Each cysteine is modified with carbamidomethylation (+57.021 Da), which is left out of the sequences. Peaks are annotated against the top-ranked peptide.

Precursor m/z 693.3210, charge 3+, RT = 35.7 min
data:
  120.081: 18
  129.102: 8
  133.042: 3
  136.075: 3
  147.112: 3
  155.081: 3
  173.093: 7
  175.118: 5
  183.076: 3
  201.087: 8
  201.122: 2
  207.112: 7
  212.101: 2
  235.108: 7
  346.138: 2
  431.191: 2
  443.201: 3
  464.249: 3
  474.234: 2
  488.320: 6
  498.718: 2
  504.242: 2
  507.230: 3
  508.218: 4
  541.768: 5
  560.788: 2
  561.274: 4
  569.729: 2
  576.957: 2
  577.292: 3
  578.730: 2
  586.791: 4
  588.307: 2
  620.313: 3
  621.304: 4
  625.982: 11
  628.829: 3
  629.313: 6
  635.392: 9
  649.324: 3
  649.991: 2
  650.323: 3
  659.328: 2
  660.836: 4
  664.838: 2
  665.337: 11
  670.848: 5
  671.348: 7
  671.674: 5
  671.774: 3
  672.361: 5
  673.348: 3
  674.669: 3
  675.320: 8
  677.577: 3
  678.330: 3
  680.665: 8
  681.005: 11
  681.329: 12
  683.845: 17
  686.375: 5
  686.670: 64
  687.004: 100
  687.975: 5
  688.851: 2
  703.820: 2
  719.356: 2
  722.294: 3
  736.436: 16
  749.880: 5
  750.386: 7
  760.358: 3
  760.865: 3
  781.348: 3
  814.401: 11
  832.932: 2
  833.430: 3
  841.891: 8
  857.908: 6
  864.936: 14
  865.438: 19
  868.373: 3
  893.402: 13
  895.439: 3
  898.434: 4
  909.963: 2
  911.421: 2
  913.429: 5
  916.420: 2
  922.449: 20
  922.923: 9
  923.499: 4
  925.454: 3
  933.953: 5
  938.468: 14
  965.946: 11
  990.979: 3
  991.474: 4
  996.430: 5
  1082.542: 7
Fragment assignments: 175.12 = y1, 488.32 = y4, 635.39 = y5, 736.44 = y6, 1082.54 = y9, 541.77 = y9²⁺, 649.32 = y11²⁺, 814.40 = y14²⁺, 857.91 = y15²⁺, 965.95 = y17²⁺, 235.11 = b2, 781.35 = b7, 868.37 = b8, 996.43 = b9, 498.72 = b9²⁺, 578.73 = b10²⁺, 671.77 = b12²⁺, 722.29 = b13²⁺, 913.43 = y16-H2O²⁺, 346.14 = b3-H2O, 561.27 = b5-H2O, 569.73 = b10-H2O²⁺, 207.11 = a2, 120.08 = imm(F), 133.04 = imm(C(cam))
Possible identities:
1. FSESKDSSQCGETFSLIR 99%
Mods: only the fixed ones
Chemical formula: C87H136N24O33S
Mass error: -0.5 ppm
Bond coverage: 12 of 17
Observed mass: 2076.941 Da

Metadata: Sample conditions: run type: standard. Fragmentation was carried out by HCD. No biological sample was used; the peptides were synthesised.